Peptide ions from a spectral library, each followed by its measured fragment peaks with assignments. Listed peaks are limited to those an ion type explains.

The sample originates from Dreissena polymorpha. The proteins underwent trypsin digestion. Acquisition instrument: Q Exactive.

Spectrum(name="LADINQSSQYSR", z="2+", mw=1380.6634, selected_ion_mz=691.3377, x=[136.076, 157.133, 175.119, 185.128, 300.155, 640.295, 727.341, 855.391, 969.432, 1082.524, 1197.554], ab=[554, 417, 889, 358, 950, 171, 785, 442, 999, 145, 348], ann=["immonium Y", "a2", "y1", "b2", "b3", "y5", "y6", "y7", "y8", "y9", "y10"])
Estimated confidence: 0.99

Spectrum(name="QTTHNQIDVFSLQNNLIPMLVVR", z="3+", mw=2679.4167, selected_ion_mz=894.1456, x=[242.149, 274.187, 342.180, 357.719, 373.255, 441.251, 460.714, 469.720, 519.257, 627.797, 693.291, 697.403, 714.433, 806.380, 823.409, 827.519, 920.419, 921.407, 938.438, 940.605, 1020.476, 1037.489, 1054.643, 1151.672, 1167.548, 1168.695, 1184.564, 1253.589, 1279.722, 1296.749], ab=[46, 47, 86, 46, 50, 44, 71, 112, 51, 43, 71, 43, 999, 84, 57, 376, 53, 146, 105, 147, 115, 144, 161, 64, 69, 238, 80, 73, 85, 108], ann=["int. QI", "y2", "int. NNL", "y6++", "y3", "int. PMLV", "b8-H2O++", "b8++", "b9++", "b11-NH3++", "b6-NH3", "y6-NH3", "y6", "b7-NH3", "b7", "y7", "b8-H2O", "b8-NH3", "b8", "y8", "b9-NH3", "b9", "y9", "y10-NH3", "b10-NH3", "y10", "b10", "b11-H2O", "y11-NH3", "y11"])
Estimated confidence: 0.99

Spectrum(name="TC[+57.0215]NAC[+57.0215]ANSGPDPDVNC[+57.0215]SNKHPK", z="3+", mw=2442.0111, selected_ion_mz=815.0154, x=[213.087, 226.156, 232.074, 234.090, 244.166, 262.085, 270.108, 275.081, 346.117, 376.128, 381.224, 426.196, 447.164, 542.279, 648.315, 754.350, 782.866, 826.386, 883.391, 984.474, 990.422, 1034.448, 1083.517, 1278.588, 1295.616], ab=[316, 83, 121, 79, 703, 758, 114, 69, 336, 259, 129, 77, 335, 71, 753, 227, 205, 120, 82, 397, 112, 449, 257, 118, 999], ann=["int. PD", "y2-H2O", "int. AC[+57.0215]", "a2", "y2", "b2", "int. GPD", "int. C[+57.0215]N", "int. C[+57.0215]NA", "b3", "y3", "int. PDVN", "b4", "y9++", "y11++", "y13++", "y14++", "y15++", "y16++", "y8", "y18-NH3++", "y19++", "y9", "y11-NH3", "y11"])
Estimated confidence: 0.90

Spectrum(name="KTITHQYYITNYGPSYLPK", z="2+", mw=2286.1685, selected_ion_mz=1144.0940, x=[226.155, 244.166, 348.156, 357.249, 426.270, 553.344, 581.340, 691.387, 704.398, 709.393, 761.424, 763.882, 872.461, 875.429, 924.481, 956.972, 957.470, 1022.498, 1035.526, 1038.531, 1135.577, 1139.572, 1148.616, 1249.660, 1252.658, 1363.703, 1415.716, 1526.766, 1578.791, 1583.789, 1584.792, 1706.831, 1843.889, 2044.000], ab=[146, 999, 87, 157, 54, 86, 193, 51, 116, 136, 198, 91, 149, 115, 107, 54, 93, 100, 190, 113, 128, 204, 260, 56, 131, 155, 127, 195, 189, 117, 169, 127, 57, 168], ann=["y2-H2O", "y2", "int. PSY", "y3", "b4-H2O", "a5", "b5", "b6-H2O", "y6", "b6", "y7", "b12++", "b7", "b15-H2O++", "y8", "b16-H2O++", "b16-NH3++", "b17++", "b8", "y9", "precursor-NH3++", "y10", "b9", "b10", "y11", "b11", "y12", "b12", "y13", "b13", "b13 isotope", "y14", "y15", "b17"])
Estimated confidence: 0.99

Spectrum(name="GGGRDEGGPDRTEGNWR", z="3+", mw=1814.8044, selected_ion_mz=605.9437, x=[159.091, 175.119, 459.732, 532.262, 572.242, 599.940, 600.267, 622.791, 661.304, 686.283, 687.306, 728.312, 744.825, 762.354, 821.353, 898.366], ab=[608, 944, 999, 532, 270, 654, 279, 848, 240, 650, 576, 654, 227, 575, 186, 581], ann=["immonium W", "y1", "y7++", "y4", "b6", "precursor-H2O+++", "precursor-NH3+++", "y11++", "y5", "b8", "y12++", "b15++", "y13++", "y6", "b16++", "b10"])
Estimated confidence: 0.99